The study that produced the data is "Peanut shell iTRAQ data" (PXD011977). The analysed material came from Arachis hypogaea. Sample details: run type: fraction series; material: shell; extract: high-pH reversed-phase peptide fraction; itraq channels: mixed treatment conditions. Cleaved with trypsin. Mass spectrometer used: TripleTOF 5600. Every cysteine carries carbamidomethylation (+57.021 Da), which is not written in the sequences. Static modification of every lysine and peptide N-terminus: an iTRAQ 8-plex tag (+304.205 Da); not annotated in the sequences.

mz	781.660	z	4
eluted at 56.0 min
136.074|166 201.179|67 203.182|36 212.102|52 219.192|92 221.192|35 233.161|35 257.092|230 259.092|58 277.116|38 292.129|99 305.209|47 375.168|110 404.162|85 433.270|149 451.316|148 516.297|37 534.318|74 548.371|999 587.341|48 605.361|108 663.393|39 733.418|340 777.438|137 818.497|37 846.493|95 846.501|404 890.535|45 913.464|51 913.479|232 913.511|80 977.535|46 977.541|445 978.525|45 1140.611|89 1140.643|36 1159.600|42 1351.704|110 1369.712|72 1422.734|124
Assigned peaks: 451.316 = y1; 548.371 = y2; 663.393 = y3; 777.438 = y4; 890.535 = y5; 433.270 = b1; 534.318 = b2; 605.361 = b3; 733.418 = b4; 846.501 = b5; 977.541 = b6; 1140.611 = b7; 1369.712 = b9; 587.341 = b3-H2O; 1351.704 = b9-H2O; 1422.734 = b10-H2O; 277.116 = int(FE); 292.129 = int(YQ); 136.074 = immonium Y
Candidates:
1. QTAQLMYQTALFESGFLLNDPK (99%)
Modifications: only the fixed ones; Molecular formula: C128[13C]14H223N33[15N]2O41S; Share of listed intensity explained: 70%; Bond coverage: 13 of 21; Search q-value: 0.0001; Order taken from the database: Q8-T9, A10-L17